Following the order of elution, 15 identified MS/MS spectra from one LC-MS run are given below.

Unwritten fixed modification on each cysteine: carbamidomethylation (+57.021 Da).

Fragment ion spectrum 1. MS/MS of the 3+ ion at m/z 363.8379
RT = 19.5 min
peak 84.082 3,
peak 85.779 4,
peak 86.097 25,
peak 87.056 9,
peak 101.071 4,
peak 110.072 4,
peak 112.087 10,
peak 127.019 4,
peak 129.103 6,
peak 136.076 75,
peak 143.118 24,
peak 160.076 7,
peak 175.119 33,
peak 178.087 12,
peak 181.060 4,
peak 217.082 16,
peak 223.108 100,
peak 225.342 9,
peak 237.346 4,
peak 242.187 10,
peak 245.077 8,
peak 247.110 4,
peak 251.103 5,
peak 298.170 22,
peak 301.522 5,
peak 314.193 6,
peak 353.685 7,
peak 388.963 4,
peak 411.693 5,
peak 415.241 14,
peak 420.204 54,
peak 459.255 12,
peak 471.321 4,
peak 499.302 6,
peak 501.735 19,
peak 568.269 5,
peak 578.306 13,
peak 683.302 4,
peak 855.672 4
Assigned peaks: y1 (175.119), y4++ (298.170), y6++ (420.204), y7++ (501.735), b2 (251.103), y2-NH3 (314.193), y3-NH3 (415.241), y4-NH3 (578.306), y5-H2O++ (353.685), y6-NH3++ (411.693), a2 (223.108), int. DE-CO (217.082), int. DE (245.077), Imm-R-NH3 (112.087), Imm-Y (136.076)
Assignment: SYDEYTRR
Confidence: 0.99
Mods: none; Formula: C46H68N14O17; Precursor mass error: +2.9 ppm; Intensity explained: 69%; Bonds covered: 4 of 7; Order not shown by the fragments: D3-E4, Y5-R7

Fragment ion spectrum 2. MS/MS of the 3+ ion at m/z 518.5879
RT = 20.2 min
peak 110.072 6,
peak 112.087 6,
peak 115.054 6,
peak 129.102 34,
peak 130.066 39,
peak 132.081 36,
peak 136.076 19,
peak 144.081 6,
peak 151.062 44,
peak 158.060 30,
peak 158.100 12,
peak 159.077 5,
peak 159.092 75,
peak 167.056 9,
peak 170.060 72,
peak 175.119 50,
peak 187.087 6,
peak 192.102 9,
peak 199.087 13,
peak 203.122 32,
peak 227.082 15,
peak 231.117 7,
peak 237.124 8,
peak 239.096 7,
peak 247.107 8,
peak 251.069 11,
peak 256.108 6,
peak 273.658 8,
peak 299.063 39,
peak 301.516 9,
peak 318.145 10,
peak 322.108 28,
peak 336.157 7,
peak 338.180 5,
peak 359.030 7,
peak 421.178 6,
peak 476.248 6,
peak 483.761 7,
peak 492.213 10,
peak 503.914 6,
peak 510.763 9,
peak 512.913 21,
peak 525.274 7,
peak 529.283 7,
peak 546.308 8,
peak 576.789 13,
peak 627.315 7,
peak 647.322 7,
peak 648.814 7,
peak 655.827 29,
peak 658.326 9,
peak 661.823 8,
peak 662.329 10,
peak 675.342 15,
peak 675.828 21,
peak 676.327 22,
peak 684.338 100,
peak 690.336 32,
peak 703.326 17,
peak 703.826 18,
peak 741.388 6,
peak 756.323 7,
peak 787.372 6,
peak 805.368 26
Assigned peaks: y1 (175.119), y4 (546.308), y4++ (273.658), y5++ (338.180), y7++ (483.761), y9++ (576.789), y10++ (627.315), y11++ (655.827), y12++ (684.338), y4-NH3 (529.283), y5-NH3 (658.326), y8-NH3++ (510.763), y11-NH3++ (647.322), y12-NH3++ (675.828), p-NH3+++ (512.913), Imm-R-NH3 (112.087), Imm-Y (136.076), Imm-W (159.092), y12-NH3++ isotope (676.327)
Assignment: WGGTDAYKESQRR
Confidence: 0.99
Mods: none; Formula: C66H100N22O22; Precursor mass error: +2.3 ppm; Intensity explained: 37%; Bonds covered: 8 of 12; Order not shown by the fragments: D5-A6, Y7-K8, S10-R12

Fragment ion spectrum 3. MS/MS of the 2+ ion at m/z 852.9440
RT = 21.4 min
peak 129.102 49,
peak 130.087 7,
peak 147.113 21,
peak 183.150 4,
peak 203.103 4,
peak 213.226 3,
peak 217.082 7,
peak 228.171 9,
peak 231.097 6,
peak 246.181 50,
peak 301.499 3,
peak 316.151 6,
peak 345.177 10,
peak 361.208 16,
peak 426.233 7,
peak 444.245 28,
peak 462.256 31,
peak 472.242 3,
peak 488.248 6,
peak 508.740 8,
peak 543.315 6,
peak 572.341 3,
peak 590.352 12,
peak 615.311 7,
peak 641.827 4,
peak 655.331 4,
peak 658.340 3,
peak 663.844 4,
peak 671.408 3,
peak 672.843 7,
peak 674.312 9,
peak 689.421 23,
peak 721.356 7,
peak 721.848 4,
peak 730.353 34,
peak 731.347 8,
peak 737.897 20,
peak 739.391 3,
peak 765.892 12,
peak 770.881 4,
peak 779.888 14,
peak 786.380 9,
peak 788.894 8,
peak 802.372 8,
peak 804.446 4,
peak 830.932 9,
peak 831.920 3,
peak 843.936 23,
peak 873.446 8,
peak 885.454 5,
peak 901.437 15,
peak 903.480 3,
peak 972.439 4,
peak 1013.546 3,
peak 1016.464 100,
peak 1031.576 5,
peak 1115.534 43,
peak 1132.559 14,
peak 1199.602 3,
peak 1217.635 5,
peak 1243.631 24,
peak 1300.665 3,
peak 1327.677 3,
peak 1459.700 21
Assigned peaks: y1 (147.113), y2 (246.181), y3 (361.208), y4 (462.256), y5 (590.352), y6 (689.421), y7 (804.446), y14++ (737.897), b2 (231.097), b8 (802.372), b9 (901.437), b10 (1016.464), b10++ (508.740), b11 (1115.534), b12 (1243.631), b13++ (672.843), b14 (1459.700), b14++ (730.353), b15++ (779.888), y1-H2O (129.102), y1-NH3 (130.087), y2-H2O (228.171), y4-H2O (444.245), y5-H2O (572.341), y6-H2O (671.408), b14-H2O++ (721.356), b14-NH3++ (721.848), b15-H2O++ (770.881), a2 (203.103), a9 (873.446), p-H2O++ (843.936), int. DT (217.082), int. TDV (316.151), int. KTD (345.177)
Assignment: TEARGDTAVDVKTDVK
Confidence: 0.99
Mods: none; Formula: C70H121N21O28; Precursor mass error: +2.6 ppm; Intensity explained: 79%; Bonds covered: 9 of 15; Order not shown by the fragments: T1-E2, A3-A8

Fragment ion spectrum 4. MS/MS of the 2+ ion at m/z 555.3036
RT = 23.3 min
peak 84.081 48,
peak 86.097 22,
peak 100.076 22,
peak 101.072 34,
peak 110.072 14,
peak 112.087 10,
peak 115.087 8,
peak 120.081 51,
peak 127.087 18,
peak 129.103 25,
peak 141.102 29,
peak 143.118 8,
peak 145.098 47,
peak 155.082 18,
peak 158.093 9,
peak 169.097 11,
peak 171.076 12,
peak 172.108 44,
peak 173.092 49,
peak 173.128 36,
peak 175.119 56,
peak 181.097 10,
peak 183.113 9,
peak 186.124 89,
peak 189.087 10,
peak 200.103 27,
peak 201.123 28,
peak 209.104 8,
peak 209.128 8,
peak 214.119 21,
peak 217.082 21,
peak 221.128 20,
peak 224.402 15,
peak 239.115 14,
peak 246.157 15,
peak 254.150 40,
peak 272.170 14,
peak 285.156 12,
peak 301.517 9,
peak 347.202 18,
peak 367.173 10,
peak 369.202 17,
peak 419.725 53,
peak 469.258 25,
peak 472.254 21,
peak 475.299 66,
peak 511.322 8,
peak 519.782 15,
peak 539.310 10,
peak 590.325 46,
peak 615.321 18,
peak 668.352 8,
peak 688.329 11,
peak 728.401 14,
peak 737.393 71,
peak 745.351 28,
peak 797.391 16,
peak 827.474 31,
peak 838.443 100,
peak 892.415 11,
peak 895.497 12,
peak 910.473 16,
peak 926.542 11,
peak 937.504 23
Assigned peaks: y1 (175.119), y3 (347.202), y4 (475.299), y5 (590.325), y6 (737.393), y6++ (369.202), y7 (838.443), y7++ (419.725), y8 (937.504), y8++ (469.258), y9++ (519.782), b2 (173.092), y1-NH3 (158.093), b2-H2O (155.082), b3-H2O (254.150), a2 (145.098), int. TV-CO (173.128), int. TV-H2O (183.113), int. TV (201.123), Imm-K-NH3 (84.081), Imm-R-NH3 (112.087), Imm-F (120.081)
Assignment: ATVTFDKATR
Confidence: 0.99
Mods: none; Formula: C48H80N14O16; Precursor mass error: +4.5 ppm; Intensity explained: 52%; Bonds covered: 8 of 9; Order not shown by the fragments: A8-T9

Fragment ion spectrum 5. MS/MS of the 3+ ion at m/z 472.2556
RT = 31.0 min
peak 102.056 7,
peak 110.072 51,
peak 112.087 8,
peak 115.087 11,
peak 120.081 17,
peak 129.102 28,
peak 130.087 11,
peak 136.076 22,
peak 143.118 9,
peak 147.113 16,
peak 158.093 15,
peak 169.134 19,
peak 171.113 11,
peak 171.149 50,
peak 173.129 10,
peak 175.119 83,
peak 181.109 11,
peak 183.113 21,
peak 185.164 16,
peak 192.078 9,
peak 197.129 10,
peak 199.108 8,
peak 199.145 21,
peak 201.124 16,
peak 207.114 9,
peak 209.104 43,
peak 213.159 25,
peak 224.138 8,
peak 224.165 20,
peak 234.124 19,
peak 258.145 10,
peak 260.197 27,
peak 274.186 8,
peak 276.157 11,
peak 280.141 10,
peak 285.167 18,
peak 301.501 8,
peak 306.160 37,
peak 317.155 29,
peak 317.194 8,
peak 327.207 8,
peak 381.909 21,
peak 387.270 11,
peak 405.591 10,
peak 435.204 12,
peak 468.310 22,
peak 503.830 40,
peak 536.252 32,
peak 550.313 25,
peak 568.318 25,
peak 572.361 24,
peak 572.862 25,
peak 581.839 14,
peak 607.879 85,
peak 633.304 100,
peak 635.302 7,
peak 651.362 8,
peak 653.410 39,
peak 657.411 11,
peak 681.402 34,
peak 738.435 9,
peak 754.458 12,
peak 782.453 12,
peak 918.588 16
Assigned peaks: y1 (175.119), y2 (306.160), y3 (435.204), y4 (536.252), y5 (633.304), y5++ (317.155), b3 (285.167), b6 (568.318), b7 (681.402), b8 (782.453), y1-NH3 (158.093), b6-H2O (550.313), a7 (653.410), a8 (754.458), Imm-E (102.056), Imm-R-NH3 (112.087)
Assignment: AGRPVSLTPTEMR
Confidence: 0.99
Mods: none; Formula: C59H103N19O19S; Precursor mass error: +3.6 ppm; Intensity explained: 36%; Bonds covered: 8 of 12; Order not shown by the fragments: A1-R3, P4-S6

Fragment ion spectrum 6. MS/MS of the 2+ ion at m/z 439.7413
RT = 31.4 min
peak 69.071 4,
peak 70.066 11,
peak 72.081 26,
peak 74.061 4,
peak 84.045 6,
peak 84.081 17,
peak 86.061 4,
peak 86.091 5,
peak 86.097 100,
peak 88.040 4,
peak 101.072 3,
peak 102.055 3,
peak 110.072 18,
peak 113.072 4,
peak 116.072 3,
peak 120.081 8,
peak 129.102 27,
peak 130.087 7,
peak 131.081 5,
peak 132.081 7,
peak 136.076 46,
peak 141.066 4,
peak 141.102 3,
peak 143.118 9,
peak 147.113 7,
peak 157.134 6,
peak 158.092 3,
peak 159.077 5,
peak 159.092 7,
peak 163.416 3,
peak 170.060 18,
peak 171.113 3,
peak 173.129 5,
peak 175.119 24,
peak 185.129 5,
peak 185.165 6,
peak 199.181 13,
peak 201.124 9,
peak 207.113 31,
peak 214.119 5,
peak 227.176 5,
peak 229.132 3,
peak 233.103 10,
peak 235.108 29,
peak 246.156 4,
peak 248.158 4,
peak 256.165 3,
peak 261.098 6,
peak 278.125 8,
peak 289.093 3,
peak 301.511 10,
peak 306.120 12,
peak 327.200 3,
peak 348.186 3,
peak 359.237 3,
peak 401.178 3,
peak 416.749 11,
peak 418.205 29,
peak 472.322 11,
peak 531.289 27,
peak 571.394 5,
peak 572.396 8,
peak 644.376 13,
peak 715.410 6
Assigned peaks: y1 (175.119), y4 (418.205), y5 (531.289), y6 (644.376), y7 (715.410), b2 (235.108), y1-NH3 (158.092), y4-NH3 (401.178), a2 (207.113), int. IG-CO (143.118), int. AI-CO (157.134), int. IG (171.113), int. AI (185.129), int. II-CO (199.181), int. II (227.176), Imm-E-H2O (84.045), Imm-L/I (86.097), Imm-E (102.055), Imm-Y (136.076)
Assignment: YAIIGGER
Confidence: 0.99
Mods: none; Formula: C39H63N11O12; Precursor mass error: +2.6 ppm; Intensity explained: 52%; Bonds covered: 5 of 7; Order not shown by the fragments: G5-E7

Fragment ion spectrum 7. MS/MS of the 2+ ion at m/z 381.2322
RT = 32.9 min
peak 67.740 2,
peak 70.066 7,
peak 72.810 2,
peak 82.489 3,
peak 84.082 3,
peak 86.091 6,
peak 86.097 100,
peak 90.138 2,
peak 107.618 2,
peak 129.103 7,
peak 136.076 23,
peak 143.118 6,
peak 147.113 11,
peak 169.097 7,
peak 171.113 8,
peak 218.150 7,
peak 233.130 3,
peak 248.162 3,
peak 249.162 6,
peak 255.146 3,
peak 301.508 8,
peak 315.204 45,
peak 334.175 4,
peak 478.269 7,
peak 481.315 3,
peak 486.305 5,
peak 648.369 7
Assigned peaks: y1 (147.113), y2 (218.150), y3 (315.204), y4 (478.269), y6 (648.369), b2 (171.113), y1-H2O (129.103), a2 (143.118), int. PA (169.097), int. GLY (334.175), Imm-P (70.066), Imm-K-NH3 (84.082), Imm-L/I (86.097), Imm-Y (136.076)
Assignment: LGLYPAK
Confidence: 0.99
Mods: none; Formula: C37H60N8O9; Precursor mass error: +2.0 ppm; Intensity explained: 84%; Bonds covered: 6 of 6; Order not shown by the fragments: none

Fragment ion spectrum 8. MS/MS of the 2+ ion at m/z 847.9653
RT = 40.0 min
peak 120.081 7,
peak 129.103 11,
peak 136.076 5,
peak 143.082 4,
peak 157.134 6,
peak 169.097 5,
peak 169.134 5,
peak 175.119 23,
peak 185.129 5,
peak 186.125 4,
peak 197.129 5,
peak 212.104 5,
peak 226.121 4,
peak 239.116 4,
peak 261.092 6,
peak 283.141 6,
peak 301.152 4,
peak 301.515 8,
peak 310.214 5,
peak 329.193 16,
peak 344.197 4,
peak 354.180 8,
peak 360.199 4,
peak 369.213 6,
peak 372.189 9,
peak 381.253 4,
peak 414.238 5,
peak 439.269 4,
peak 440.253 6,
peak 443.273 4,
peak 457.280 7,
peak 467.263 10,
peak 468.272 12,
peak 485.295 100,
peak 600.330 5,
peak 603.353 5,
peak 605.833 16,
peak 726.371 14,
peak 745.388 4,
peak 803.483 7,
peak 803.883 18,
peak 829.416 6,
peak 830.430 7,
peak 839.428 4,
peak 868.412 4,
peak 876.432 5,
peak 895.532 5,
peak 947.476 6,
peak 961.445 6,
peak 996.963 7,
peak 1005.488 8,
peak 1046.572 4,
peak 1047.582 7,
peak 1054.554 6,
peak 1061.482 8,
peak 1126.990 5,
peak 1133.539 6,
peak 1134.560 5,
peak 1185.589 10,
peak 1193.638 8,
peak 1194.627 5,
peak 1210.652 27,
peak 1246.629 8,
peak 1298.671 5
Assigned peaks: y1 (175.119), y4 (485.295), y5 (600.330), y11++ (605.833), b2 (143.082), b5 (372.189), b13 (1210.652), y4-NH3 (468.272), y11-NH3 (1193.638), b5-H2O (354.180), b6-H2O (467.263), a3 (186.125), a5 (344.197), int. LA-CO (157.134), int. PV-CO (169.134), int. LA (185.129), int. PV (197.129), int. AATG (301.152), int. LPV (310.214), int. TGLP (369.213), int. PVLA (381.253)
Assignment: AAATGLPVLATEDPRGR
Confidence: 0.90
Mods: none; Formula: C72H123N23O24; Precursor mass error: +2.9 ppm; Intensity explained: 49%; Bonds covered: 6 of 16; Order not shown by the fragments: A3-G5, P7-E12, P14-G16

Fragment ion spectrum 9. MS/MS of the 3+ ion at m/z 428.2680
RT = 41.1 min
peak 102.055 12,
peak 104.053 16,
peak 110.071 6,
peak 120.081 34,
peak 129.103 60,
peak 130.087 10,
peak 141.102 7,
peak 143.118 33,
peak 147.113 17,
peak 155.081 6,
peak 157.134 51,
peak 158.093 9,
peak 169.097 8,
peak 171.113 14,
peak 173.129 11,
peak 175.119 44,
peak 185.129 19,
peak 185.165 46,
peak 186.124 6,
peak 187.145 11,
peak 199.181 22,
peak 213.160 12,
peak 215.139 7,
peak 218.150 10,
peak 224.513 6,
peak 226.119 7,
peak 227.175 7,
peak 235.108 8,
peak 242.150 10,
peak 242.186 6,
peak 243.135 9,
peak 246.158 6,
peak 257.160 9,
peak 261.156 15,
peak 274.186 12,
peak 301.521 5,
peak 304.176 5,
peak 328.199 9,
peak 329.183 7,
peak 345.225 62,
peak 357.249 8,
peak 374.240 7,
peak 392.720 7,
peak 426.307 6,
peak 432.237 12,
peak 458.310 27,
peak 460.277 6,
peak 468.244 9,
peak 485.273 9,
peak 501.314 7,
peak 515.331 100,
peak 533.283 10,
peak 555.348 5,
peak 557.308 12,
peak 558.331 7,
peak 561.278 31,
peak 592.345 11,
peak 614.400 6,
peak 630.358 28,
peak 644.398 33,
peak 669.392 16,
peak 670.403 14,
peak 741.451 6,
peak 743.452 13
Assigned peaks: y1 (175.119), y2 (274.186), y3 (345.225), y4 (458.310), y5 (515.331), y6 (614.400), b2 (185.129), b4 (426.307), b5 (555.348), b6 (669.392), y1-NH3 (158.093), y2-NH3 (257.160), y3-NH3 (328.199), a2 (157.134), int. GIA (242.150), int. KLEN (485.273), Imm-E (102.055)
Assignment: AIKLENVGIAVR
Confidence: 0.99
Mods: none; Formula: C57H103N17O16; Precursor mass error: +4.1 ppm; Intensity explained: 39%; Bonds covered: 9 of 11; Order not shown by the fragments: A1-I2, K3-L4

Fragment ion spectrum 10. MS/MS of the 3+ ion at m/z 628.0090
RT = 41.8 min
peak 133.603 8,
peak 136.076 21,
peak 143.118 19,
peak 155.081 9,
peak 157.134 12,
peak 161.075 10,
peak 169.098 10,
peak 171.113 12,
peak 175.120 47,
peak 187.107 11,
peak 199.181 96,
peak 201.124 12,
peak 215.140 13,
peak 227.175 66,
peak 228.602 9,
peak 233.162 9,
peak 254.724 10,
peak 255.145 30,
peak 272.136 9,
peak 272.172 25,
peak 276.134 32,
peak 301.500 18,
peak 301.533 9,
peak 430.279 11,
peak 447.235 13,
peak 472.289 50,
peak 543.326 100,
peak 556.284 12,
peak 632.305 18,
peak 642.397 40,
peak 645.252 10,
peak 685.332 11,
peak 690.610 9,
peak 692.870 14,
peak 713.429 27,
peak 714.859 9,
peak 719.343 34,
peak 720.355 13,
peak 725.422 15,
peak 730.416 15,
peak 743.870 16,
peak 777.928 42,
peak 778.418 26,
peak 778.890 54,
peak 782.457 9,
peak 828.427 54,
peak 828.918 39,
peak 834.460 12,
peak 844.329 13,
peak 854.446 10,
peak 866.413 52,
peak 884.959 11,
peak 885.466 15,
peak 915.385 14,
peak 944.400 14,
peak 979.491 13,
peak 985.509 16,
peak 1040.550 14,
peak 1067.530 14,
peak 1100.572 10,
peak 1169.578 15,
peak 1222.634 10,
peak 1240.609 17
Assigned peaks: y1 (175.120), y2 (272.172), y4 (472.289), y5 (543.326), y6 (642.397), y7 (713.429), y10 (1100.572), y13++ (714.859), y15++ (778.890), y16++ (828.427), y17++ (884.959), b2 (227.175), b8 (782.457), b10 (1040.550), b11 (1169.578), b12 (1240.609), b17++ (854.446), y2-NH3 (255.145), a2 (199.181), int. VA-CO (143.118), int. VA (171.113), int. SL (201.124), y17++ isotope (885.466)
Assignment: LLVAGRGDEEEAVASLPR
Confidence: 0.99
Mods: none; Formula: C80H136N24O28; Precursor mass error: +5.1 ppm; Intensity explained: 53%; Bonds covered: 12 of 17; Order not shown by the fragments: A4-G5, R6-D8, S15-L16

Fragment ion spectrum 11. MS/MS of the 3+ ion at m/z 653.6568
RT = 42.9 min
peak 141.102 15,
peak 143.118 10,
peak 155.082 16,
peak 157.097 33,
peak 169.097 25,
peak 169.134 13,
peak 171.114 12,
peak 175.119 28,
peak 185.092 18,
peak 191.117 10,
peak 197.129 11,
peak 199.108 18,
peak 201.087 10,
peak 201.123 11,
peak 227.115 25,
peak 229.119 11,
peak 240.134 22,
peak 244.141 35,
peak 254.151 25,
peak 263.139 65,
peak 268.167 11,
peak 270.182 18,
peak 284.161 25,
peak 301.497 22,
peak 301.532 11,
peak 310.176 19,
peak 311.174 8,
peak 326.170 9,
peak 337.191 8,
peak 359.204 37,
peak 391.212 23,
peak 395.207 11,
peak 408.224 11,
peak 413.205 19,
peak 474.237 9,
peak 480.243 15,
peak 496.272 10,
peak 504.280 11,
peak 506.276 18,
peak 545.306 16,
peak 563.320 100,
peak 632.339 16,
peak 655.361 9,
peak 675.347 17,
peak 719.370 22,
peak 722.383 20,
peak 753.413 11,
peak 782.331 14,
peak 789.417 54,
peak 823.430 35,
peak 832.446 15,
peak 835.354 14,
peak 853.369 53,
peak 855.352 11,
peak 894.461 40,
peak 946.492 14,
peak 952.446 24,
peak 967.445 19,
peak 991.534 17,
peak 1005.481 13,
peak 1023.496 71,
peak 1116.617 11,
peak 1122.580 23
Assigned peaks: y2 (310.176), y5 (563.320), y7 (789.417), y7++ (395.207), b7 (782.331), b8 (853.369), b9 (952.446), b3-H2O (326.170), b8-H2O (835.354), int. PGV (254.151), int. PEPGV (480.243)
Assignment: ELTHDGEAVAFPEPGVYK
Confidence: 0.90
Mods: none; Formula: C89H131N21O29; Precursor mass error: +3.3 ppm; Intensity explained: 25%; Bonds covered: 6 of 17; Order not shown by the fragments: E1-E7, A10-F11, P12-E13, P14-V16, Y17-K18

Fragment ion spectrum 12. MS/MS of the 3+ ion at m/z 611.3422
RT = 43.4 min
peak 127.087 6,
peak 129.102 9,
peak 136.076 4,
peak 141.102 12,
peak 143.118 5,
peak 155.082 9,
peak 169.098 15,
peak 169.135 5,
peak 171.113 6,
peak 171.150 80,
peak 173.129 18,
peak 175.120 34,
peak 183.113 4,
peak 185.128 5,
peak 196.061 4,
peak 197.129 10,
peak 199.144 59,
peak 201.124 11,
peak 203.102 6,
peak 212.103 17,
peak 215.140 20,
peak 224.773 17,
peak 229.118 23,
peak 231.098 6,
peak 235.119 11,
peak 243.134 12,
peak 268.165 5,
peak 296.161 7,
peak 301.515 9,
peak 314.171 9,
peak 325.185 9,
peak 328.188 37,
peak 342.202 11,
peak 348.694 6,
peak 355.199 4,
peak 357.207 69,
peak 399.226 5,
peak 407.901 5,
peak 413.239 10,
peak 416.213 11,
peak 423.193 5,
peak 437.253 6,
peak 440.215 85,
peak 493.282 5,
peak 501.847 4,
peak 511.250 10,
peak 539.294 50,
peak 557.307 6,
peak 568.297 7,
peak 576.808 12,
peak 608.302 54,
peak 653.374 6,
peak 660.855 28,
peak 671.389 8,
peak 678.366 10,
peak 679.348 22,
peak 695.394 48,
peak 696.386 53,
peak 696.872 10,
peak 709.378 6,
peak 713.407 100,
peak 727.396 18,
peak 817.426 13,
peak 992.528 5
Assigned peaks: y1 (175.120), y6 (713.407), y6++ (357.207), y10++ (576.808), y12++ (660.855), b2 (199.144), b3 (328.188), y6-H2O (695.394), y6-NH3++ (348.694), y10-NH3++ (568.297), a2 (171.150), int. PG-CO (127.087), int. AP-CO (141.102), int. GL-CO (143.118), int. PG (155.082), int. AP (169.098), int. GL (171.113), int. IA (185.128), int. VE-CO (201.124), int. PN (212.103), int. EI-CO (215.140), int. VE (229.118), int. EI (243.134), int. PGL (268.165), int. EIA-H2O (296.161), int. EIA (314.171), int. PNL (325.185), int. VEI (342.202), int. VEIA (413.239), int. PNLD (440.215), int. PAPNL (493.282), int. PGLRD (539.294), int. PAPNLD (608.302)
Assignment: VVEIAPAPNLDPGLRDR
Confidence: 0.90
Mods: none; Formula: C80H134N24O25; Precursor mass error: +5.2 ppm; Intensity explained: 74%; Bonds covered: 6 of 16; Order not shown by the fragments: I4-A5, P6-A7, P8-D11, P12-D16

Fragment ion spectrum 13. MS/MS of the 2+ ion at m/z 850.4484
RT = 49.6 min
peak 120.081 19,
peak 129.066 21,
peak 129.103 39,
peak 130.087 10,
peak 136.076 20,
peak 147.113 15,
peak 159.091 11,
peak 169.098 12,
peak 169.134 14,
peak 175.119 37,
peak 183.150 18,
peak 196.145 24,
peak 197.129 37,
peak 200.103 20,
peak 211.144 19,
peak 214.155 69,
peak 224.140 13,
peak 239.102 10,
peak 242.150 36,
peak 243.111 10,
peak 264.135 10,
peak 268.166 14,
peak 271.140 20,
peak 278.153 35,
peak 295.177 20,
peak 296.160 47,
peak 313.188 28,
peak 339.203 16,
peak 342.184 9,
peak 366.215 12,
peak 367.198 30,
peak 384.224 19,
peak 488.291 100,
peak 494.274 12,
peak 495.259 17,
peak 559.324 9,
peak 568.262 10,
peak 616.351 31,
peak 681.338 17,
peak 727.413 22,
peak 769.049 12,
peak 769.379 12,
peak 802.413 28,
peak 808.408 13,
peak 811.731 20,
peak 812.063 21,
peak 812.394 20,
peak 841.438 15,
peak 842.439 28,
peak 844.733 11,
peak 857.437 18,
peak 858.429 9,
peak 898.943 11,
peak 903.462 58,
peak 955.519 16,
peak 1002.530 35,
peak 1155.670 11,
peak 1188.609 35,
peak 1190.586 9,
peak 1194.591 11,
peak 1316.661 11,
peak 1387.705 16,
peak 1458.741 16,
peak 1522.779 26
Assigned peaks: y1 (147.113), y2 (278.153), y4 (488.291), y5 (559.324), y6 (616.351), y8 (802.413), y9 (903.462), y10 (1002.530), y11 (1188.609), y12 (1316.661), y13 (1387.705), y14 (1458.741), b2 (242.150), b3 (313.188), b4 (384.224), y1-H2O (129.103), y1-NH3 (130.087), b2-H2O (224.140), b3-H2O (295.177), b3-NH3 (296.160), b4-H2O (366.215), b4-NH3 (367.198), b5-H2O (494.274), b5-NH3 (495.259), b6-NH3 (681.338), b12-H2O (1194.591), a2 (214.155), p-H2O++ (841.438), int. GA (129.066), int. AP (169.098), int. PI-CO (183.150), int. AQ (200.103), int. PI (211.144), int. AAQ (271.140), int. GAPI (339.203), int. PIM (342.184), Imm-W (159.091)
Assignment: QIAAQWVTGEGAPIMK
Confidence: 0.99
Mods: none; Formula: C76H122N20O22S; Precursor mass error: +3.5 ppm; Intensity explained: 67%; Bonds covered: 12 of 15; Order not shown by the fragments: Q1-I2, G9-E10, P13-I14

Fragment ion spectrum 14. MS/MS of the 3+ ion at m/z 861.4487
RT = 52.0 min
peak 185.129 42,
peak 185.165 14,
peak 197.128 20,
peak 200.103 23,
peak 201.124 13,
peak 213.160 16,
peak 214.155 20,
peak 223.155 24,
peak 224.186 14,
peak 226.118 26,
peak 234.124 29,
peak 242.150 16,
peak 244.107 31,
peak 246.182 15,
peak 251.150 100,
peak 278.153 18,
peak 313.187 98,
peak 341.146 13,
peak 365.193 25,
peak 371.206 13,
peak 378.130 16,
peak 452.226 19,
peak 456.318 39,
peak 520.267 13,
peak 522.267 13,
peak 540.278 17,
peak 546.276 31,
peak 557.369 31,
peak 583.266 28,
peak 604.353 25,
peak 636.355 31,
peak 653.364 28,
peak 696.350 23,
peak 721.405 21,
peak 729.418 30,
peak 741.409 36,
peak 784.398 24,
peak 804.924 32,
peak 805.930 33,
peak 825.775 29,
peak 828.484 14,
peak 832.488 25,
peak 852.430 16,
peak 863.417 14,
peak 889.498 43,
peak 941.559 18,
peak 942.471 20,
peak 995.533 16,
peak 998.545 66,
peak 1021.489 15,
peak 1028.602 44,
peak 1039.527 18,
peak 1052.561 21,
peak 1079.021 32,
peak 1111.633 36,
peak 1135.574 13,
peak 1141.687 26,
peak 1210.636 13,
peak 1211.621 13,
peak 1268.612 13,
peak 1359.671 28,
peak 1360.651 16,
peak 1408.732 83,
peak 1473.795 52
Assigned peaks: y2 (246.182), y6 (636.355), y8 (832.488), y9 (889.498), y10 (1052.561), y12 (1210.636), y14 (1408.732), y20++ (1079.021), y21++ (1135.574), b2 (185.129), b3 (313.187), y14-NH3++ (696.350), int. FDD (378.130)
Assignment: LAQIGWFDDKPTGTYGPVTTTSVK
Confidence: 0.90
Mods: none; Formula: C118H180N28O37; Precursor mass error: +6.9 ppm; Intensity explained: 26%; Bonds covered: 10 of 23; Order not shown by the fragments: L1-A2, G5-K10, P11-T12, G13-T14, P17-V18, T19-S22, V23-K24

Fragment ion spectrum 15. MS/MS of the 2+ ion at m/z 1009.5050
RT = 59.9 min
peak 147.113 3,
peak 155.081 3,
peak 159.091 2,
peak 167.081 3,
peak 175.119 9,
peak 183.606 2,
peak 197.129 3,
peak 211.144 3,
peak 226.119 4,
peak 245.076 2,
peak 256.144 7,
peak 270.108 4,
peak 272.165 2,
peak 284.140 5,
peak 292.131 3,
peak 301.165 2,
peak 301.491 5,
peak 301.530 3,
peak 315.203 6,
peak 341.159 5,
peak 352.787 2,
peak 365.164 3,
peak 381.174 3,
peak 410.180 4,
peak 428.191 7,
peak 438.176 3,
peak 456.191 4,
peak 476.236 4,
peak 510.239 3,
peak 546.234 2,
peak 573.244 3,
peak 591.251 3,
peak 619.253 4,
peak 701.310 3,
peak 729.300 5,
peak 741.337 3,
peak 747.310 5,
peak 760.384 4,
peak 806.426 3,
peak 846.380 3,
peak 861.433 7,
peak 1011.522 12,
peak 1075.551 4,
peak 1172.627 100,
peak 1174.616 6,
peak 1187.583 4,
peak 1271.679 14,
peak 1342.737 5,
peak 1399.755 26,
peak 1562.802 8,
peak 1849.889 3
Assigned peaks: y1 (175.119), y8 (760.384), y9 (861.433), y12 (1172.627), y13 (1271.679), y14 (1342.737), y15 (1399.755), y16 (1562.802), b3 (270.108), b4 (456.191), b5 (619.253), b7 (747.310), b8 (846.380), b4-H2O (438.176), b7-H2O (729.300), a4 (428.191), int. GP (155.081), int. VP (197.129), int. PW-CO (256.144), int. PW (284.140), int. YGA (292.131), int. GPW (341.159), Imm-W (159.091)
Assignment: DGPWYGAVPTLTAAAAATER
Confidence: 0.90
Mods: none; Formula: C90H136N24O29; Precursor mass error: +2.4 ppm; Intensity explained: 70%; Bonds covered: 9 of 19; Order not shown by the fragments: D1-P3, P9-L11, A13-E19

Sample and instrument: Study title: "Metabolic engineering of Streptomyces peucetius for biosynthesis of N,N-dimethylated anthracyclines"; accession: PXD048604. Source organism: Streptomyces peucetius subsp. caesius. Proteins were digested with trypsin. Precursors were fragmented using HCD; instrument: Q Exactive HF.